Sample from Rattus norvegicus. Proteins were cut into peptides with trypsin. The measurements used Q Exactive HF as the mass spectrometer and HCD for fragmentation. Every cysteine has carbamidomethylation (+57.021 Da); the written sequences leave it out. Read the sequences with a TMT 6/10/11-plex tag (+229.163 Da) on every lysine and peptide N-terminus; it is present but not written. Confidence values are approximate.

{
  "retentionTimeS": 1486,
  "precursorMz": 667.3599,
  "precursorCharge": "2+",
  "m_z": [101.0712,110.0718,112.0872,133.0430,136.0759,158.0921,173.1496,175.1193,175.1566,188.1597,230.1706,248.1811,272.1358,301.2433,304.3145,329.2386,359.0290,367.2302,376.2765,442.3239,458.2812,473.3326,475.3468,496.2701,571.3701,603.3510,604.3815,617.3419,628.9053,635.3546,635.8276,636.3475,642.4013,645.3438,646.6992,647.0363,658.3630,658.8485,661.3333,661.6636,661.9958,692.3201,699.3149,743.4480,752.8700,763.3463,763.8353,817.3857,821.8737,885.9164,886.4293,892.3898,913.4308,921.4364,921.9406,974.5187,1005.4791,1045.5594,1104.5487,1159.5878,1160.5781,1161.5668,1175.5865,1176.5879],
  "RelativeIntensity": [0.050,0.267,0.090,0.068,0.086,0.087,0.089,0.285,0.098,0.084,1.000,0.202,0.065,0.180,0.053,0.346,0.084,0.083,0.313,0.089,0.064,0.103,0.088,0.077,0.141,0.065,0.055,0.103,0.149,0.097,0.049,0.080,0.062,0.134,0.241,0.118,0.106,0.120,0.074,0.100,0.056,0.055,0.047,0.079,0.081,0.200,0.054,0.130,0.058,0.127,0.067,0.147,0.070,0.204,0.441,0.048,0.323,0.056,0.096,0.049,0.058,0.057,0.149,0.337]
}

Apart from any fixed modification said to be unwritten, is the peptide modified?
Modifications to report: none.

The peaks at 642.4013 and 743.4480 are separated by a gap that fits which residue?
Here the gap is 101.0467, a match for threonine (T) with its residue mass of 101.0477.

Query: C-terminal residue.
Arginine, written R.

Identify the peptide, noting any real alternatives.
VLEATACAGGR
Reliability: very high, 99%

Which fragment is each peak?
y1 at 175.12, y7 at 692.32, y8 at 763.35, y9 at 892.39, y10 at 1005.48, b1 at 329.24, b2 at 442.32, b3 at 571.37, b4 at 642.40, b5 at 743.45, b7 at 974.52, b8 at 1045.56, b10 at 1159.59, y1-NH3 at 158.09, y3-NH3 at 272.14, a1 at 301.24, parent-H2O++ at 658.36, parent-NH3++ at 658.85, immonium R-NH3 at 112.09, immonium C(cam) at 133.04, whole tag at 230.17

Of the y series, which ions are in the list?
y1, y7, y8, y9 and y10.

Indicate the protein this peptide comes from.
Polyamine oxidase (Paox, A0A8I6AEP5), residues 96 to 106.

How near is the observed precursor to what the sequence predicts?
Compared with the calculated m/z (667.3584), the error amounts to +2.2 ppm.